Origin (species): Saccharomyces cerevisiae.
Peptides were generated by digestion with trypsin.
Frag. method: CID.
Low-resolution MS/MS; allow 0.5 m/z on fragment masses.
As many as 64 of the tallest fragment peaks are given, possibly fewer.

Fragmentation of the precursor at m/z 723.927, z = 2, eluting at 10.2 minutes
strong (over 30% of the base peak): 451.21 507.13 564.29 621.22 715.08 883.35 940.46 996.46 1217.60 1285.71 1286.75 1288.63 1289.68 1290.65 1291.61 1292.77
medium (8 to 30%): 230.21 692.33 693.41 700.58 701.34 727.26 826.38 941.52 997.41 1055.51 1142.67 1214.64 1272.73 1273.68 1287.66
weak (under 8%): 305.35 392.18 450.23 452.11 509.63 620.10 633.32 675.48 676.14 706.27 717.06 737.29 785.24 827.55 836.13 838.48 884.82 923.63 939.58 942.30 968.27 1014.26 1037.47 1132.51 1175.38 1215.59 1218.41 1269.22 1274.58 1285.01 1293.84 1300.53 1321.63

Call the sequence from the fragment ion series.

The precursor at m/z 723.927 with charge 2+ has a neutral mass of 1445.839 Da.

Beginning at water plus a proton (19.018), read the y ions from the C-terminus:
y1 451.21: +432.19 = K(+304.21)
y2 564.29: +113.08 = L/I
y3 727.26: +162.97 = Y
y4 826.38: +99.12 = V
y5 940.46: +114.08 = N
y6 1055.51: +115.05 = D
Difference between MH+ and the last y ion: 391.34 = S with the terminal +304.21

b series, N-terminal residue first, counted from a proton (1.007):
b1 392.18: +391.17 = S with the terminal +304.21
b2 507.13: +114.95 = D
b3 621.22: +114.09 = N
b5 883.35: +262.13 = maybe D + F, or D + M(+15.99), or M + M, or V + Y; order not shown
b6 996.46: +113.11 = L/I
Gap from the last b ion to MH+ - H2O: 432.38 = K(+304.21)

The spectrum matches (+304.21)-SDNVYLK(+304.21), whose calculated mass is 1445.834 Da. These steps cannot tell L from I.

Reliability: 99%
Annotated peaks: 392.18 -> b_1; 451.21 -> y_1; 452.11 -> y_1+i; 507.13 -> b_2; 564.29 -> y_2; 621.22 -> b_3; 692.33 -> a_4; 715.08 -> precursor-H2O^2; 727.26 -> y_3; 826.38 -> y_4; 827.55 -> y_4+i; 883.35 -> b_5; 940.46 -> y_5; 941.52 -> y_5+i; 996.46 -> b_6; 997.41 -> b_6+i; 1037.47 -> y_6-H2O; 1055.51 -> y_6